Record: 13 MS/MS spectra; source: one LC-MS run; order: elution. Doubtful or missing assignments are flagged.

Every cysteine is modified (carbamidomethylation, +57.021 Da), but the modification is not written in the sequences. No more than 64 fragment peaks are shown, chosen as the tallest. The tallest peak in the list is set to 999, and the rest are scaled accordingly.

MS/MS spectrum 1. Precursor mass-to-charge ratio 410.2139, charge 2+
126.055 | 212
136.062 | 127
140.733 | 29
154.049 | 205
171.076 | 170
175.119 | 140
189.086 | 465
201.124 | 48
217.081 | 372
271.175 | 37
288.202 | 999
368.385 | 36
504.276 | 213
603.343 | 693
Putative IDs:
1. SEVTDLR [likely, 75%]
2. other [unlikely, 25%]
Peak labels: [(175.119, "y1"), (189.086, "a2"), (201.124, "int VT"), (217.081, "b2"), (271.175, "y2-NH3"), (288.202, "y2"), (504.276, "y4"), (603.343, "y5")]

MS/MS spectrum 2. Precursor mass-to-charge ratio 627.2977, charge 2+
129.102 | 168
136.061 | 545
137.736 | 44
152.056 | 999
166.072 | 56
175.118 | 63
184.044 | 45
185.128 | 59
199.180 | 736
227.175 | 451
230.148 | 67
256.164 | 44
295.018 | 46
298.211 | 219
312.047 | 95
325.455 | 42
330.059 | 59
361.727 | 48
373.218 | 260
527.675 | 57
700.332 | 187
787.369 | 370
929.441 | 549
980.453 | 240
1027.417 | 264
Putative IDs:
1. LLAASGSNS[+79.9663]PTR [likely, 70%]
2. LLAASGS[+79.9663]NSPTR [unlikely, 25%]
Positional isomers that this scan does not fully resolve.
Peak labels, taking the likeliest candidate: [(175.118, "y1"), (185.128, "int LA"), (199.180, "a2"), (227.175, "b2"), (256.164, "int LAA"), (298.211, "b3"), (373.218, "y3"), (700.332, "y7-H3PO4"), (787.369, "y8-H3PO4"), (929.441, "y10-H3PO4"), (1027.417, "y10")]

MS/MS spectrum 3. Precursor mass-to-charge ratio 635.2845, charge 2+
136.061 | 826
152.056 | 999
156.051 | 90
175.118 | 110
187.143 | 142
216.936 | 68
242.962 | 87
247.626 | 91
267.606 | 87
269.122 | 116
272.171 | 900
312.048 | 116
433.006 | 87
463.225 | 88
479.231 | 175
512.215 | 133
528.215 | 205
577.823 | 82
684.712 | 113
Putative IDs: unassigned

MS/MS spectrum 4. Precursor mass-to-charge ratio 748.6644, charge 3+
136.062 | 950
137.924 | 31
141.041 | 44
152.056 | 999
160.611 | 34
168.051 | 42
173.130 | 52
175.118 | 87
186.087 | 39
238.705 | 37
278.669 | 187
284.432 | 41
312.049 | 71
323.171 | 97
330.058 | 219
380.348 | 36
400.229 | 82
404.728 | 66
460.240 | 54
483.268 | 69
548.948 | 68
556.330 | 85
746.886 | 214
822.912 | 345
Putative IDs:
1. QGSITS[+79.9663]PQANEQSVT[+79.9663]PQRR [unlikely, 20%]
2. QGS[+79.9663]ITSPQANEQSVT[+79.9663]PQRR [unlikely, 20%]
3. QGSITS[+79.9663]PQANEQS[+79.9663]VTPQRR [unlikely, 5%]
4. QGS[+79.9663]ITSPQANEQS[+79.9663]VTPQRR [unlikely, 5%]
5. other [possible, 50%]
Positional isomers that this scan does not fully resolve.
Peak labels, taking the likeliest candidate: [(175.118, "y1"), (186.087, "b2"), (278.669, "y4^2"), (556.330, "y4"), (746.886, "y13-H3PO4^2")]

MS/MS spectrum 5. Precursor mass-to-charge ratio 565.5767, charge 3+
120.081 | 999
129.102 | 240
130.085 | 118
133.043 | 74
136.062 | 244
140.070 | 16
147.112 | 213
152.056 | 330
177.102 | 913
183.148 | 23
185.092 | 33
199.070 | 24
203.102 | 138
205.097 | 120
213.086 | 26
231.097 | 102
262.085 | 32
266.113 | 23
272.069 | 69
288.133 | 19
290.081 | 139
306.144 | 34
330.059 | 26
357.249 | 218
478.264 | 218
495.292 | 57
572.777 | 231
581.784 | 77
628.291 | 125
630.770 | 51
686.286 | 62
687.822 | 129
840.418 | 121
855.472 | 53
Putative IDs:
1. GFTECEMTKSS[+79.9663]PLK [likely, 65%]
2. GFTECEMTKS[+79.9663]SPLK [unlikely, 15%]
3. GFTECEMT[+79.9663]KSSPLK [unlikely, 5%]
Positional isomers that this scan does not fully resolve.
Peak labels, taking the likeliest candidate: [(120.081, "immonium F"), (129.102, "y1-H2O"), (130.085, "y1-NH3"), (133.043, "immonium C(cam)"), (147.112, "y1"), (177.102, "a2"), (203.102, "int TE-CO"), (205.097, "b2"), (213.086, "int TE-H2O"), (231.097, "int TE"), (262.085, "int EC-CO"), (272.069, "int EC-H2O"), (288.133, "b3-H2O"), (290.081, "int EC"), (306.144, "b3"), (357.249, "y3"), (581.784, "y10-H3PO4^2"), (630.770, "y10^2"), (686.286, "y11-H2O^2"), (840.418, "y7")]

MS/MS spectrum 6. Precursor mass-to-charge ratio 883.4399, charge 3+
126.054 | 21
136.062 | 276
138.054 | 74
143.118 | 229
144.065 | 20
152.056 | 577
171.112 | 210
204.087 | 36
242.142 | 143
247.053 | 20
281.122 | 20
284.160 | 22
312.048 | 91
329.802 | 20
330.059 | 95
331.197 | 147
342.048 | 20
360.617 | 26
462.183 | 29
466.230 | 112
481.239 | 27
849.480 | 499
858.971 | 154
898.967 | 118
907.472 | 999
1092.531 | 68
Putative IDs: no peptide assigned

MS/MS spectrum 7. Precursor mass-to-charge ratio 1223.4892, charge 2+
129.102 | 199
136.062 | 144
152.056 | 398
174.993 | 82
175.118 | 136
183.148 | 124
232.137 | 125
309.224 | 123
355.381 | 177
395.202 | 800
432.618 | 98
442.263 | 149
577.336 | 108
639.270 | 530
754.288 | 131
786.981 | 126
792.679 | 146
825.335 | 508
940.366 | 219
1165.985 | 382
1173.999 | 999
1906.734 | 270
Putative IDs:
1. KVVDYSQFQES[+79.9663]DDADEDYGR [likely, 65%]
2. KVVDYS[+79.9663]QFQESDDADEDYGR [unlikely, 25%]
Positional isomers that this scan does not fully resolve.
Peak labels, taking the likeliest candidate: [(175.118, "y1"), (232.137, "y2"), (309.224, "b3-H2O"), (395.202, "y3"), (442.263, "b4"), (639.270, "y5"), (754.288, "y6"), (825.335, "y7"), (940.366, "y8"), (1906.734, "y16-H3PO4")]

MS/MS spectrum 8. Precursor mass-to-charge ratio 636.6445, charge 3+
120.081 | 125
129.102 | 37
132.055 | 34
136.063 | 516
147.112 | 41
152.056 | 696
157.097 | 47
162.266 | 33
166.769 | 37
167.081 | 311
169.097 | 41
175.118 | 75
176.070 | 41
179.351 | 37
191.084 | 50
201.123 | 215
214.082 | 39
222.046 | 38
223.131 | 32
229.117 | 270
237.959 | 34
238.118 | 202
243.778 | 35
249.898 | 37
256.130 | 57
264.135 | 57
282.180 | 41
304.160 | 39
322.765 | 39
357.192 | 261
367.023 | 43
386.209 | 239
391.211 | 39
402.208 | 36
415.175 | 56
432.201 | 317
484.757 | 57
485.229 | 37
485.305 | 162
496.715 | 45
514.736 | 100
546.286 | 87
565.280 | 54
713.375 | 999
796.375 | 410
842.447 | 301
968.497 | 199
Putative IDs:
1. PVHTLS[+79.9663]PGAPSAPALPCR [likely, 80%]
2. PVHT[+79.9663]LSPGAPSAPALPCR [unlikely, 5%]
3. other [unlikely, 15%]
Positional isomers that this scan does not fully resolve.
Peak labels, taking the likeliest candidate: [(175.118, "y1"), (238.118, "int APS-H2O"), (256.130, "int APS"), (282.180, "int PAL"), (357.192, "y6^2"), (386.209, "b8-H3PO4^2"), (415.175, "y3-NH3"), (432.201, "y3"), (484.757, "y9^2"), (713.375, "y6"), (842.447, "b9-H3PO4"), (968.497, "y9")]

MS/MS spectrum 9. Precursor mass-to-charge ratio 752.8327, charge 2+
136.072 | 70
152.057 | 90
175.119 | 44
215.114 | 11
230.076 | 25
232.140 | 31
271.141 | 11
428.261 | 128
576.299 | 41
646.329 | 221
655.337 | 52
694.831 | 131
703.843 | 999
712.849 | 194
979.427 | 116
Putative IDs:
1. DNTFFRES[+79.9663]PVGR [probable, 85%]
2. DNT[+79.9663]FFRESPVGR [unlikely, 5%]
Positional isomers that this scan does not fully resolve.
Peak labels, taking the likeliest candidate: [(175.119, "y1"), (215.114, "y2-NH3"), (230.076, "b2"), (232.140, "y2"), (428.261, "y4"), (646.329, "y11-H3PO4^2"), (703.843, "precursor-H3PO4^2"), (979.427, "b8-H3PO4")]

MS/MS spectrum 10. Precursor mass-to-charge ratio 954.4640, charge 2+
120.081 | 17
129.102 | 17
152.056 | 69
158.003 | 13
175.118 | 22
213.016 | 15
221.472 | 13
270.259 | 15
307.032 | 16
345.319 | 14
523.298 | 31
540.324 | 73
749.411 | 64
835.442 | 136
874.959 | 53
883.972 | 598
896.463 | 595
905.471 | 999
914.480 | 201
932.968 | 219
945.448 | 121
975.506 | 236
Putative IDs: no confident match

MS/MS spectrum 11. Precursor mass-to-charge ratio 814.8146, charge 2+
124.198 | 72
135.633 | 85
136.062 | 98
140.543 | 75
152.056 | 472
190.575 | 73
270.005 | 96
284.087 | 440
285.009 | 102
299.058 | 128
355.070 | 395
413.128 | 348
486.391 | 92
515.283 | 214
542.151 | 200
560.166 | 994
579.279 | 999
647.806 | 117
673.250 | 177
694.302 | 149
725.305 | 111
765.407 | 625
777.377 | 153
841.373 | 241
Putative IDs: not identified

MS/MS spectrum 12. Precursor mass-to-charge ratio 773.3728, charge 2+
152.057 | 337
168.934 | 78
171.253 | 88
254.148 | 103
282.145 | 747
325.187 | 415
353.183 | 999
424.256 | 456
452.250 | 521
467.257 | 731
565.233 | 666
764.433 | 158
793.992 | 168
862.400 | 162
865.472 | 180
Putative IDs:
1. [-17.0265]-QGIAVMTPTVPGS[+79.9663]PK [probable, 90%]
Peak labels: [(254.148, "a3"), (282.145, "b3"), (325.187, "a4"), (353.183, "b4"), (424.256, "a5"), (452.250, "b5"), (467.257, "y5-H3PO4"), (565.233, "y5"), (764.433, "y8-H3PO4"), (862.400, "y8"), (865.472, "y9-H3PO4")]

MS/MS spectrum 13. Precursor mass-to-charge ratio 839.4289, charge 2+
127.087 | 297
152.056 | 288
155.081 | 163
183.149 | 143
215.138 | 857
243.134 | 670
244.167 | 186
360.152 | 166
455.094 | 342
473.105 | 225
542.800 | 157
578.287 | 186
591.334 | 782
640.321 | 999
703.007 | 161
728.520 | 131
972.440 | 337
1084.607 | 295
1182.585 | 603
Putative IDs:
1. ELVGPPLAETVFT[+79.9663]PK [likely, 75%]
2. ELVGPPLAET[+79.9663]VFTPK [unlikely, 15%]
Positional isomers that this scan does not fully resolve.
Peak labels, taking the likeliest candidate: [(127.087, "int GP-CO"), (155.081, "int GP"), (215.138, "a2"), (243.134, "b2"), (244.167, "y2"), (542.800, "y10-H3PO4^2"), (591.334, "y11-H3PO4^2"), (640.321, "y11^2"), (972.440, "y8"), (1084.607, "y10-H3PO4"), (1182.585, "y10")]

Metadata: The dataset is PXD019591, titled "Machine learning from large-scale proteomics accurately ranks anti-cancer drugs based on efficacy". Sample organism: Homo sapiens. Sample conditions: material: cancer cell line. Protein digestion was performed with trypsin. Acquired on Q Exactive Plus.